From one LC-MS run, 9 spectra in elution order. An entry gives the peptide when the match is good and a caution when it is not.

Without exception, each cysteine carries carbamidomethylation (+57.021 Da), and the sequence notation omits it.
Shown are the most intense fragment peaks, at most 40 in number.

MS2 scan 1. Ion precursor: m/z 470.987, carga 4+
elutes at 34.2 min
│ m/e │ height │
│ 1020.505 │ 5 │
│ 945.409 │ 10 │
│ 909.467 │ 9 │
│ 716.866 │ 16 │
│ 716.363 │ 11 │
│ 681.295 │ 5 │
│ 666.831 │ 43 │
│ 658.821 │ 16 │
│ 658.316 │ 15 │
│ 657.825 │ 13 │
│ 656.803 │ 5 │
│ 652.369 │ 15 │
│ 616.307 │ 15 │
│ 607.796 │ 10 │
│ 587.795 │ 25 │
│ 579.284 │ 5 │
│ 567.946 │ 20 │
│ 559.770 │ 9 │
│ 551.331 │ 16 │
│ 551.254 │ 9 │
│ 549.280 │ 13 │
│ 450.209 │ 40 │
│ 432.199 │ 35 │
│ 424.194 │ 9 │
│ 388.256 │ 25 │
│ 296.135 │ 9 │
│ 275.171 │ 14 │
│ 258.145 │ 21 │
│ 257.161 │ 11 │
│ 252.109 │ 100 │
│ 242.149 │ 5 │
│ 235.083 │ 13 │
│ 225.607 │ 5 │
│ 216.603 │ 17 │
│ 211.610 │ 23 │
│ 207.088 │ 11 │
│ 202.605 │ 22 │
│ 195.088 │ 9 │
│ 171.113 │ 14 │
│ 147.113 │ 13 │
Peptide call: HNPTVTGHQEQTYLQK, almost certain, 99%
Modified residues: none; Elemental formula: C81H125N25O27; Monoisotopic mass: 1879.9177 Da; Intensity explained: 81%
Peak annotations:
ion	m/z
b(2)	252.109
y(11)(2+)	666.831
b(4)	450.209
b(4)-H2O	432.199
y(9)(2+)	587.795
y(3)	388.256
y(2)-NH3	258.145
b(4)-H2O(2+)	216.603
y(12)(2+) 13C	716.866
y(11)-NH3(2+) 13C	658.821
y(10)(2+)	616.307
y(5)	652.369
y(11)-NH3(2+)	658.316
y(2)	275.171
y(1)	147.113
b(2)-NH3	235.083
b(5)	549.280
y(11)-H2O(2+)	657.825
y(12)(2+)	716.363
y(2)-H2O	257.161
y(10)-NH3(2+)	607.796
internal TGH	296.135
b(10)(2+)	551.254
y(7)	909.467
internal TGHQ	424.194
internal GH	195.088
internal LQ	242.149
b(4)(2+)	225.607
y(8)-NH3	1020.505
b(12)-H2O(2+)	656.803
y(9)-NH3(2+)	579.284

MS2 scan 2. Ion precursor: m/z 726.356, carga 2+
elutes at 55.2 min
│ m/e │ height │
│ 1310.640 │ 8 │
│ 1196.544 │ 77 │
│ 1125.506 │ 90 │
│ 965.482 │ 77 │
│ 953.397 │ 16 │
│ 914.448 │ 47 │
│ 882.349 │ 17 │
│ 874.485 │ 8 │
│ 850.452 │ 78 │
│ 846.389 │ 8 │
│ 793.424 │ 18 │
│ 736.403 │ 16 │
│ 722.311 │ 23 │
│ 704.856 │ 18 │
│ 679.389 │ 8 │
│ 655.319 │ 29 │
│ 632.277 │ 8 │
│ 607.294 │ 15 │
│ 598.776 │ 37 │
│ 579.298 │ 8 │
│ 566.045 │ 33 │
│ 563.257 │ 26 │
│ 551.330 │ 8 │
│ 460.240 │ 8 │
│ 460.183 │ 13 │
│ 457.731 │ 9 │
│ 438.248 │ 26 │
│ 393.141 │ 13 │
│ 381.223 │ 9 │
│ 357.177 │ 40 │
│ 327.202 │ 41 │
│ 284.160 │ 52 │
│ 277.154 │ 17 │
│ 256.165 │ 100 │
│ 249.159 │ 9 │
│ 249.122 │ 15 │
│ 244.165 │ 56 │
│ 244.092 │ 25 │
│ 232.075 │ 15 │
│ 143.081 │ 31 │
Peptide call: [+43.0058]-VIACDGGGGALGHPK, almost certain, 99%
Modified residues: carbamylation on the N-terminus; Elemental formula: C60H98N20O20S; Monoisotopic mass: 1450.6987 Da; Intensity explained: 66%
Peak annotations:
ion	m/z
b(2)	256.165
y(12)	1125.506
y(10)	850.452
y(11)	965.482
y(13)	1196.544
y(2)	244.165
b(3)	327.202
y(13)(2+)	598.776
b(1)	143.081
y(14)(2+)	655.319
y(4)	438.248
y(12)(2+)	563.257
y(9)	793.424
y(8)	736.403
internal AC	232.075
internal IACD	460.183
y(3)	381.223
y(7)	679.389
y(5)	551.330

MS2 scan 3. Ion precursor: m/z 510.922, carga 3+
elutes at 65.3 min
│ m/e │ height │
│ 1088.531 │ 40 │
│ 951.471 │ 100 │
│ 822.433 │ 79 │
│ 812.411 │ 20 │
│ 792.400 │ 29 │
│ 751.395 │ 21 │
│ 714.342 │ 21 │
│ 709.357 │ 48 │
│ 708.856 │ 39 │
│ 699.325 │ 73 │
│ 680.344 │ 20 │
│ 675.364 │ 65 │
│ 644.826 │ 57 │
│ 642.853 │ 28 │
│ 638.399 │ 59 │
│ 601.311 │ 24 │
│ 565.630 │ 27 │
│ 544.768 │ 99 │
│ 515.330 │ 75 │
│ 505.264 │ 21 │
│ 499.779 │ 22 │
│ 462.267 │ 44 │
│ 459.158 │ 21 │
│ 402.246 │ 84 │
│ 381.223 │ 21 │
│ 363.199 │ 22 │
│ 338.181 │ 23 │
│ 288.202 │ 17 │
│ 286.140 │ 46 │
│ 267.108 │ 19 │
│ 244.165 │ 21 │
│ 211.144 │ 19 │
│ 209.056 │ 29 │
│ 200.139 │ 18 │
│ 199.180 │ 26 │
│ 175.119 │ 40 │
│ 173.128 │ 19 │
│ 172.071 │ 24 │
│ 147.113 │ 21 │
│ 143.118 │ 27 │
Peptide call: NGASIHEFCINLR, almost certain, 99%
Modified residues: only the fixed ones; Elemental formula: C65H103N21O20S; Monoisotopic mass: 1529.7409 Da; Intensity explained: 57%
Peak annotations:
ion	m/z
y(7)	951.471
y(8)(2+)	544.768
y(3)	402.246
y(6)	822.433
y(4)	515.330
y(5)	675.364
y(10)(2+)	644.826
y(12)(2+) 13C	709.357
y(1)	175.119
y(8)	1088.531
y(12)(2+)	708.856
b(2)	172.071
y(9)(2+)	601.311
y(5)(2+)	338.181
y(11)(2+)	680.344
internal HE	267.108
y(2)	288.202

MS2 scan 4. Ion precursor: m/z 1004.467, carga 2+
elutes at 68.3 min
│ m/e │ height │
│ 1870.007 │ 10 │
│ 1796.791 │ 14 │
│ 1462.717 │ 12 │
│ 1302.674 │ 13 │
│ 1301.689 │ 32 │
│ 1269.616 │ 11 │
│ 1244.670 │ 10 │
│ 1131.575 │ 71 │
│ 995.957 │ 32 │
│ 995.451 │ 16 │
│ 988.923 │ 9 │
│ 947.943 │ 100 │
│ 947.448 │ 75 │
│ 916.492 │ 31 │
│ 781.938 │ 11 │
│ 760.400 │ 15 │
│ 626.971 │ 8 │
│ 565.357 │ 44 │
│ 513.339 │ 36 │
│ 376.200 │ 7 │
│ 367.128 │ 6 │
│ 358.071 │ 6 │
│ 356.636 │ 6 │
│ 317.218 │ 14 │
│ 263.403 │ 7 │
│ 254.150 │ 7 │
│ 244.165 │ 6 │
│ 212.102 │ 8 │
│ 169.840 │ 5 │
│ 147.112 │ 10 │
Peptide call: NPN[+0.9840]GYCGLGGTGVSCPVGIK, almost certain, 98%
Modified residues: deamidation on N3; Elemental formula: C84H134N24O29S2; Monoisotopic mass: 2006.9190 Da; Intensity explained: 73%
Peak annotations:
ion	m/z
y(19)(2+) 13C	947.943
y(19)(2+)	947.448
y(12)	1131.575
y(5)	513.339
prec-NH3(2+)	995.957
y(14)	1301.689
y(9)	916.492
prec-H2O(2+)	995.451
y(7)	760.400
y(3)	317.218
y(13)	1244.670
y(1)	147.112
b(2)	212.102
internal PVG	254.150
b(4)-NH3	367.128

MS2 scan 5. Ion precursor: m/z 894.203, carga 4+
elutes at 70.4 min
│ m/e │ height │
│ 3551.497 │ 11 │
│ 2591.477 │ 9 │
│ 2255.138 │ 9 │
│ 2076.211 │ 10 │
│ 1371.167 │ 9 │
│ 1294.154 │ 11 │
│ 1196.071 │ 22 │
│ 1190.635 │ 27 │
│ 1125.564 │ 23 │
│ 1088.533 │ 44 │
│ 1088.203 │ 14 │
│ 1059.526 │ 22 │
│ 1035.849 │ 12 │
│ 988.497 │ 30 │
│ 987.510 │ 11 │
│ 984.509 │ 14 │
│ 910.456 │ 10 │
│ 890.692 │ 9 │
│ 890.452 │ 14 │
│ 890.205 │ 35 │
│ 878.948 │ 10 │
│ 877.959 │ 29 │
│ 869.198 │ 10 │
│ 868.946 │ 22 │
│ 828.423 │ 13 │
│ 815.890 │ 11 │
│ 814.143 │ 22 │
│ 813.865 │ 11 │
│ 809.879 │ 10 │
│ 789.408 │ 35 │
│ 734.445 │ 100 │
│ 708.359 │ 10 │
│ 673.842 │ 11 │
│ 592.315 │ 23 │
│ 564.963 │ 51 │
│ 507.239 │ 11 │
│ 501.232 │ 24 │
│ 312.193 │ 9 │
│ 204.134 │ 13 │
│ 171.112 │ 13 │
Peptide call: TPLSAAAHTHPVYCVNVVGTQNAHNLISISTDGK at M+1, about even, 55% / TPLSAAAHTHPVYCVN[+0.9840]VVGTQNAHNLISISTDGK, less likely, 35%
Peak annotations (best match):
ion	m/z
y(17)(2+)	877.959
b(12)(2+)	592.315
y(32)(3+)	1125.564
y(17)-H2O(2+)	868.946
y(19)(2+)	984.509
y(2)	204.134
a(2)	171.112
y(16)(2+)	828.423
b(13)(2+)	673.842
b(10)	987.510
y(5)	507.239
b(3)	312.193

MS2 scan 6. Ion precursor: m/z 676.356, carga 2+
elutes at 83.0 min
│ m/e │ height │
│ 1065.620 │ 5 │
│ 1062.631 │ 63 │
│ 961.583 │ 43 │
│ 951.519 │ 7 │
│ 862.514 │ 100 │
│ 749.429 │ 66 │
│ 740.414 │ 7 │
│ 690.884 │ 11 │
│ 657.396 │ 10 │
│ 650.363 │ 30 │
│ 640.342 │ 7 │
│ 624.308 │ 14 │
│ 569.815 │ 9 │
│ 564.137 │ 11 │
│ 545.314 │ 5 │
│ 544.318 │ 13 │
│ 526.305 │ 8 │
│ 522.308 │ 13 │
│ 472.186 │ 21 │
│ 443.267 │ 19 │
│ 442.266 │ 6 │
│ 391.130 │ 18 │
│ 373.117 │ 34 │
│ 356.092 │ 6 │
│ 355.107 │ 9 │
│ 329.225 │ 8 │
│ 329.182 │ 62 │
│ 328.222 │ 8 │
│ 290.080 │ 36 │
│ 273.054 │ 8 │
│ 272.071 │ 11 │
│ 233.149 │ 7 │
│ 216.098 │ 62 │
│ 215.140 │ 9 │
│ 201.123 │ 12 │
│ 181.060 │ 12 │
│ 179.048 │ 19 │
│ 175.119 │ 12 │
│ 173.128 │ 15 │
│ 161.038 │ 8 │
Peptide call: CQ[+0.9840]TVIVQSFLR, almost certain, 99%
Modified residues: deamidation on Q2; Elemental formula: C59H98N16O18S; Monoisotopic mass: 1350.6966 Da; Intensity explained: 66%
Peak annotations:
ion	m/z
y(7)	862.514
y(6)	749.429
y(9)	1062.631
internal QS	216.098
y(8)	961.583
b(2)	290.080
b(3)-H2O	373.117
y(5)	650.363
b(4)-H2O	472.186
b(3)	391.130
internal TV-CO	173.128
y(4)	522.308
internal TV	201.123
y(1)	175.119
b(2)-H2O	272.071
b(2)-NH3	273.054

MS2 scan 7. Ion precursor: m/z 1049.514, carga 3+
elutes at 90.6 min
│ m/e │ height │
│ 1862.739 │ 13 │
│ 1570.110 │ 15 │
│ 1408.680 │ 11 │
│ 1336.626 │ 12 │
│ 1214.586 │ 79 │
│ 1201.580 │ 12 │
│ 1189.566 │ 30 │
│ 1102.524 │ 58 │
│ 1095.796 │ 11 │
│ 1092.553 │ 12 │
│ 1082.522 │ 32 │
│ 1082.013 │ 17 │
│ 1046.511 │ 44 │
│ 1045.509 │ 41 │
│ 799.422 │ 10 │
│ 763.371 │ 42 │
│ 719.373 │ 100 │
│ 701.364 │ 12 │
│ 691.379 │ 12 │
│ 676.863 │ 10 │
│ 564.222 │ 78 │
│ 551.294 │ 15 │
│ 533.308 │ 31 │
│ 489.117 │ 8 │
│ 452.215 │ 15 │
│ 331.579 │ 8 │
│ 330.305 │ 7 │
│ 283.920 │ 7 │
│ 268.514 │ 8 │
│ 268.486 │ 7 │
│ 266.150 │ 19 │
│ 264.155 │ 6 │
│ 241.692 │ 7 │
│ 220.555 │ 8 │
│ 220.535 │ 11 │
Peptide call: DAPPAPAVPPAPPAQASFGAFSGPGGAPDSAFAR, highly likely, 90%
Modified residues: none; Elemental formula: C143H208N38O43; Monoisotopic mass: 3145.5257 Da; Intensity explained: 69%
Peak annotations:
ion	m/z
b(8)	719.373
y(26)(2+)	1214.586
y(12)	1102.524
y(11) 13C	1046.511
y(7)	763.371
y(11)	1045.509
y(23)(2+) 13C	1082.522
internal PPAPAV	533.308
y(13)	1189.566
internal APP	266.150
y(23)(2+)	1082.013
y(5)	551.294
b(5)	452.215
b(8)-H2O	701.364
a(8)	691.379
y(14)	1336.626

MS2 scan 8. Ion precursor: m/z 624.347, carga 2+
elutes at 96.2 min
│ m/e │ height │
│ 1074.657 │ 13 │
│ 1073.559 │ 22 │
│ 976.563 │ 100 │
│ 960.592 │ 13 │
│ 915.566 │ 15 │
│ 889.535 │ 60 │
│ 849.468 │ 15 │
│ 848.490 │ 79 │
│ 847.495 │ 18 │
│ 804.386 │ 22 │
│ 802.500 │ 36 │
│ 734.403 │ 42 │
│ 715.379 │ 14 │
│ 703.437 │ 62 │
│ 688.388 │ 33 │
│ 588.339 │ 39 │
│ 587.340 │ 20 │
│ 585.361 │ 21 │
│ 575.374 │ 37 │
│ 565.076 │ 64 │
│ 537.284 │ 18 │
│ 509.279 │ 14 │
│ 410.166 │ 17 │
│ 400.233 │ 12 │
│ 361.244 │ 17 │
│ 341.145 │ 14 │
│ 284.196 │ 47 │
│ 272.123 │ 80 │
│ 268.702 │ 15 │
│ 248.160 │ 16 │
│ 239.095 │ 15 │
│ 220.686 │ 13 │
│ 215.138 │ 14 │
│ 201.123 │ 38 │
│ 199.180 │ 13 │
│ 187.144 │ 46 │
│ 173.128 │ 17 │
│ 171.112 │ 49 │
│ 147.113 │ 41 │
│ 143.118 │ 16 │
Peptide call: [+43.0058]-DLSSVQTLLTK, almost certain, 99%
Modified residues: carbamylation on the N-terminus; Elemental formula: C53H94N14O20; Monoisotopic mass: 1246.6769 Da; Intensity explained: 37%
Peak annotations:
ion	m/z
y(9)	976.563
b(2)	272.123
y(6)	703.437
y(8)	889.535
y(1)	147.113
y(5)	575.374
y(7)	802.500
y(3)	361.244
y(2)	248.160
b(3)-H2O	341.145

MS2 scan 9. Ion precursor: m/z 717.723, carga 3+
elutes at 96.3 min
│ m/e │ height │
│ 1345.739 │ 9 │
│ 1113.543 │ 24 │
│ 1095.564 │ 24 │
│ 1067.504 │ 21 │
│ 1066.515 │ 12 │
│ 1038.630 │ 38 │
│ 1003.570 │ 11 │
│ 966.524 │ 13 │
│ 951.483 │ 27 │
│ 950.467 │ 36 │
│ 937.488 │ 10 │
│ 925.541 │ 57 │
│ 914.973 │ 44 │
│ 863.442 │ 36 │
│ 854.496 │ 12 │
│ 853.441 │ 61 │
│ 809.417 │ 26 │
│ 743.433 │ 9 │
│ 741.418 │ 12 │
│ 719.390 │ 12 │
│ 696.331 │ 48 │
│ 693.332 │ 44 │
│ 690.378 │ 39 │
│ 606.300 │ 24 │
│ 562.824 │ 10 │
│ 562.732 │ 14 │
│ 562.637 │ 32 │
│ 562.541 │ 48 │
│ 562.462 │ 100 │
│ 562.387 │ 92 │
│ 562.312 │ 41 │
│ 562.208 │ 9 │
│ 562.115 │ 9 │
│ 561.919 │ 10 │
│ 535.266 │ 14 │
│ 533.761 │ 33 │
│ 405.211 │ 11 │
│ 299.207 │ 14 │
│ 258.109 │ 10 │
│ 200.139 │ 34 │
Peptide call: VVRTDGILALYSGLSASLCR, almost certain, 99%
Modified residues: only the fixed ones; Elemental formula: C93H159N27O29S; Monoisotopic mass: 2150.1518 Da; Intensity explained: 27%
Peak annotations:
ion	m/z
b(9)	925.541
y(6)	693.332
b(10)	1038.630
y(8)	863.442
y(9)	950.467
y(5)	606.300
y(10)	1113.543
y(4)	535.266
b(7)	741.418
b(8)	854.496
b(13)	1345.739

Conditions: In terms of species, the sample is from Homo sapiens. Experimental condition: strain: NB4; material: cells; medium: RPMI-1640; method: label-free nanoLC-MS/MS, Q Exactive, Top10 HCD. Digestion enzyme: trypsin. For these spectra the fragmentation method was HCD.